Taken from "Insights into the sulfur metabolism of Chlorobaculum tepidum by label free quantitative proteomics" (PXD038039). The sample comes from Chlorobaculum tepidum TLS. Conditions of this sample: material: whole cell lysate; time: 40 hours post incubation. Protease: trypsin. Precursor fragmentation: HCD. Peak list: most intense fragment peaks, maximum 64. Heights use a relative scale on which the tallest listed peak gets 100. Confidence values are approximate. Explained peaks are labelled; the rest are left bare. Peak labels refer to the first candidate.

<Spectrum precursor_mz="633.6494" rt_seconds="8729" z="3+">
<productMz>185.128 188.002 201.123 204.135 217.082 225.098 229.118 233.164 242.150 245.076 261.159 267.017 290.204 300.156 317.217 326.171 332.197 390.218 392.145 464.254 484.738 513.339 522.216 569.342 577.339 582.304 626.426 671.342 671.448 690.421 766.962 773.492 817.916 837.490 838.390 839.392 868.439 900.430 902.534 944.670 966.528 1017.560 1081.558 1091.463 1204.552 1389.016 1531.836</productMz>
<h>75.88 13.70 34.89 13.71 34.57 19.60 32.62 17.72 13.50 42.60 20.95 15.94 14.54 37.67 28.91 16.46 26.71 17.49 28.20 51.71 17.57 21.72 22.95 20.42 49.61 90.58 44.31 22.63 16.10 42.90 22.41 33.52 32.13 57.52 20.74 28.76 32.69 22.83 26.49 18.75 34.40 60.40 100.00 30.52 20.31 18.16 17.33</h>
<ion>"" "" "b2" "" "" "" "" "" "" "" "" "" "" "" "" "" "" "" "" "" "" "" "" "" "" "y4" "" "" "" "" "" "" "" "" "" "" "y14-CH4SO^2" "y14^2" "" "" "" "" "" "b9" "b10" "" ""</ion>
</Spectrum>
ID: VTDIM[Oxidation]RDEDLLPFYR
ID confidence: highly likely, 90%
Elemental formula: C84H131N21O27S | Calculated monoisotopic mass: 1897.9244 Da | Precursor error: +1.0 ppm | Bond coverage: 5 of 14 | Protein match: Magnesium-protoporphyrin IX monomethyl ester oxidative cyclase, 66 kDa subunit (bchE, H2VFK1) | Position in protein: 281-295
Apparently also in the isolation window: ALDEFIIM[Oxidation]GIK/2 at m/z 633.34, with b2 = 185.13, b3 = 300.16, y3 = 317.22, y4 = 464.25, y5 = 577.34, y6 = 690.42, y7 = 837.49, y8 = 966.53, y9 = 1081.56